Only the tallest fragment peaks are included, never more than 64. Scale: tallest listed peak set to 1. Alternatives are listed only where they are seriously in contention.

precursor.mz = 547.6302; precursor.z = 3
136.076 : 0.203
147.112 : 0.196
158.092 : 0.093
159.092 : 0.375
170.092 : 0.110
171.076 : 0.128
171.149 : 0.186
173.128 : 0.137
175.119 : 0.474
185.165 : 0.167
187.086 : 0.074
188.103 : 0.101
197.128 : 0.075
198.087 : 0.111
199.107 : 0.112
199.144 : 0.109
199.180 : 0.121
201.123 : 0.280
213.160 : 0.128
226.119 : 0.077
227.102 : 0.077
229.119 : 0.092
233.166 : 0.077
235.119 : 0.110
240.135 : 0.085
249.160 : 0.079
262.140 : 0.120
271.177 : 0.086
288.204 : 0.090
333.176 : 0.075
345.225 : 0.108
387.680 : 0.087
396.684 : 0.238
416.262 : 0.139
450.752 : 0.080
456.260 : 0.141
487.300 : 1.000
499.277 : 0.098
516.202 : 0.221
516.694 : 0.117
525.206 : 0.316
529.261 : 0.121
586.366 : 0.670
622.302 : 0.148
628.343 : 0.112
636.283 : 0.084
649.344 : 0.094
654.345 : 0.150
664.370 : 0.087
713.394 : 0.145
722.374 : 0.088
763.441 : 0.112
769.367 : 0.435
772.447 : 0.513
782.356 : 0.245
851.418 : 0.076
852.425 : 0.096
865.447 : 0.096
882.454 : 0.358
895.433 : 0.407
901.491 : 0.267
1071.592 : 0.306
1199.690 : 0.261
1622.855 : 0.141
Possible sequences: {"QSPEKGLEWVAQIR": "99%"}
Mods: none
Elemental formula: C73H117N21O22
Calculated monoisotopic mass: 1639.8682 Da
Intensity explained: 45%
Cleavages seen: 10 of 13
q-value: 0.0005
Precursor neutral mass: 1639.869 Da
Order taken from the database: Q1-S2, P3-E4, G6-L7
Labelled peaks: 158.09 (y1-NH3), 159.09 (Imm-W), 175.12 (y1), 188.10 (a2), 198.09 (b2-H2O), 199.11 (int PE-CO), 227.10 (int PE), 271.18 (y2-NH3), 288.20 (y2), 416.26 (y3), 487.30 (y4), 499.28 (y8-NH3++), 586.37 (y5), 654.35 (int PEKGLE), 713.39 (y12++), 722.37 (b7-H2O), 772.45 (y6), 851.42 (b8-H2O), 901.49 (y7), 1071.59 (y9), 1199.69 (y10)

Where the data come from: Species in the dataset: Homo sapiens and Mus musculus. Experimental condition: material: testis lysate; treatment: control IgG pull-down. The enzyme used for digestion was trypsin. Note that the instrument was Orbitrap Fusion Lumos. The software merged each recognised isotope cluster into one peak at charge 1.